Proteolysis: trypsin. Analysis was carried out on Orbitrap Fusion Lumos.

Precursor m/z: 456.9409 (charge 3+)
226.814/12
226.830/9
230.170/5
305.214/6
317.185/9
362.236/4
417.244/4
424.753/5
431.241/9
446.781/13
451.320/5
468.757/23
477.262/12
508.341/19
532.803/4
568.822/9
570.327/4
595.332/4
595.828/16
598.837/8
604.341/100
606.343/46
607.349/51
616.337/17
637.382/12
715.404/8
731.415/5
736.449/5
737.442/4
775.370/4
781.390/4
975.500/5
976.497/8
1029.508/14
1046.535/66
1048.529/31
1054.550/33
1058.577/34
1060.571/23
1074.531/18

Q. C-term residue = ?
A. Lysine, K.

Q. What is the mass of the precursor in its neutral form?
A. (m/z − 1.00728) × 3 = 1367.801 Da.

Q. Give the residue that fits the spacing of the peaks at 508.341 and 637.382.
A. A gap of 129.041 fits glutamate (E), residue mass 129.043.

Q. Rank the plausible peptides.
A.
* [TMTpro]-GDRVEGK[TMTpro] (99%)

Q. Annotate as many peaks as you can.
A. 508.341 = y(2) | 616.337 = b(3)-NH3 | 446.781 = y(5) 2+ | 637.382 = y(3) | 477.262 = b(2) | 317.185 = b(3) 2+ | 431.241 = b(5) 2+ | 715.404 = b(4)-NH3 | 305.214 = intact tag | 736.449 = y(4) | 451.320 = y(1) | 362.236 = b(1)